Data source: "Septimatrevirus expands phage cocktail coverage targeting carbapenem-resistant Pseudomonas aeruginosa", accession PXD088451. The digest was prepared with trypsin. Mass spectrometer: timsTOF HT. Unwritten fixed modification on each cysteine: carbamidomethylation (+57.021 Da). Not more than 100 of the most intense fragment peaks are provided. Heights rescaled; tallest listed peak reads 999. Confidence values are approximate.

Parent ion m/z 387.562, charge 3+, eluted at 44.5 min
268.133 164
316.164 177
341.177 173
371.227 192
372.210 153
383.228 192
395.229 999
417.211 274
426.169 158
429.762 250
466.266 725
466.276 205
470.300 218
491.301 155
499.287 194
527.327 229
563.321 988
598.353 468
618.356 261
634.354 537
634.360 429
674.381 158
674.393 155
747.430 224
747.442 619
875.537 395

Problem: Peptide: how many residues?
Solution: Length: 11 residues.

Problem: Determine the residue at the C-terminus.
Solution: K, lysine.

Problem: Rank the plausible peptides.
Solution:
* VGEKLAPAFTK (prob. 99%)

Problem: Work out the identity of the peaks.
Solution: b3-18 = 268.133, PAF internal = 316.164, EKL internal = 371.227, y3 = 395.229, PAFT internal = 417.211, y8-17^2 = 429.762, y4 = 466.266, b5 = 527.327, y5 = 563.321, b6 = 598.353, y6 = 634.354, y7 = 747.442, y8 = 875.537